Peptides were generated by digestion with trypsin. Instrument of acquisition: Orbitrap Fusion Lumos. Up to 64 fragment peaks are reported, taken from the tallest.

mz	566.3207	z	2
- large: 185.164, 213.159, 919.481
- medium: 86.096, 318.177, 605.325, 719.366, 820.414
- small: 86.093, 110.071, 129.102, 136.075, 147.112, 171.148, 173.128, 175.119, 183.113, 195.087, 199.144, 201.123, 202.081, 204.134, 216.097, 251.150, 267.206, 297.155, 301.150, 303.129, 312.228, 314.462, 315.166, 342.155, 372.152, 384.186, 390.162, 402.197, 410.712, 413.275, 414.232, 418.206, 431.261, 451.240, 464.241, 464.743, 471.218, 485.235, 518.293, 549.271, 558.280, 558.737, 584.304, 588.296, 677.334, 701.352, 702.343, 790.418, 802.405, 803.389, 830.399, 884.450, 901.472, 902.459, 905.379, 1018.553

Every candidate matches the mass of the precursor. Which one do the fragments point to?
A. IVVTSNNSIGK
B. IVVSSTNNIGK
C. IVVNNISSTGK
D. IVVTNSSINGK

D, IVVTNSSINGK.

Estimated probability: 99%
What each peak is:
| m/z | ion |
|---|---|
| 86.10 | immonium L/I |
| 129.10 | y_1-H2O |
| 147.11 | y_1 |
| 171.15 | internal VV-CO |
| 173.13 | internal VT-CO |
| 183.11 | internal VT-H2O |
| 185.16 | a_2 |
| 199.14 | internal VV |
| 201.12 | internal VT |
| 202.08 | internal NS |
| 204.13 | y_2 |
| 213.16 | b_2 |
| 216.10 | internal TN |
| 297.16 | internal VTN-H2O |
| 301.15 | y_3-NH3 |
| 303.13 | internal TNS |
| 312.23 | b_3 |
| 315.17 | internal VTN |
| 318.18 | y_3 |
| 390.16 | internal TNSS |
| 402.20 | y_8-NH3²⁺ |
| 410.71 | y_8²⁺ |
| 413.28 | b_4 |
| 414.23 | y_4-NH3 |
| 431.26 | y_4 |
| 451.24 | y_9-H2O²⁺ |
| 518.29 | y_5 |
| 588.30 | y_6-NH3 |
| 605.33 | y_6 |
| 701.35 | y_7-H2O |
| 702.34 | y_7-NH3 |
| 719.37 | y_7 |
| 802.41 | y_8-H2O |
| 803.39 | y_8-NH3 |
| 820.41 | y_8 |
| 901.47 | y_9-H2O |
| 902.46 | y_9-NH3 |
| 919.48 | y_9 |
| 1018.55 | y_10 |